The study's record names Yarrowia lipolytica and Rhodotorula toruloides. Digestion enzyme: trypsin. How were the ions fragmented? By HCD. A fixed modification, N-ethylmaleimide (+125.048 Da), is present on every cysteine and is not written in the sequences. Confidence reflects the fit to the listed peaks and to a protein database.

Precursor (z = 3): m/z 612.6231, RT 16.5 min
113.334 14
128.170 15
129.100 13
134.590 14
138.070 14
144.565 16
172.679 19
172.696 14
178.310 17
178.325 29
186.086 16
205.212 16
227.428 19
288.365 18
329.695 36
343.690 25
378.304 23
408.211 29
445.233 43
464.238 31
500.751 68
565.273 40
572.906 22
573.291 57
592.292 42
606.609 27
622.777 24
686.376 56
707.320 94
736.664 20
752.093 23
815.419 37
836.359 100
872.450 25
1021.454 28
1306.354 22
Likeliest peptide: LHHGGALEGQEDGADTTK (prob. 99%)
Modified residues: none
Calculated monoisotopic mass: 1834.8446 Da
Error: +1.6 ppm
Intensity explained: 67%
Bond coverage: 9 of 17
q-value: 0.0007
Protein: Ribosomal RNA-processing protein 7 C-terminal domain-containing protein (FGENESH: predicted gene_17.140, A0A0K3CVS7)
Neutral mass: 1834.847 Da
Fragment assignments:
113.334 14 ?
128.170 15 ?
129.100 13 ?
134.590 14 ?
138.070 14 ?
144.565 16 ?
172.679 19 ?
172.696 14 ?
178.310 17 ?
178.325 29 ?
186.086 16 internal GQ
205.212 16 ?
227.428 19 ?
288.365 18 ?
329.695 36 ?
343.690 25 b7++
378.304 23 ?
408.211 29 b8++
445.233 43 b4
464.238 31 y4
500.751 68 b10++
565.273 40 b11++
572.906 22 ?
573.291 57 b6
592.292 42 y6
606.609 27 precursor-H2O+++
622.777 24 b12++
686.376 56 b7
707.320 94 y7
736.664 20 ?
752.093 23 ?
815.419 37 b8
836.359 100 y8
872.450 25 b9
1021.454 28 y10
1306.354 22 ?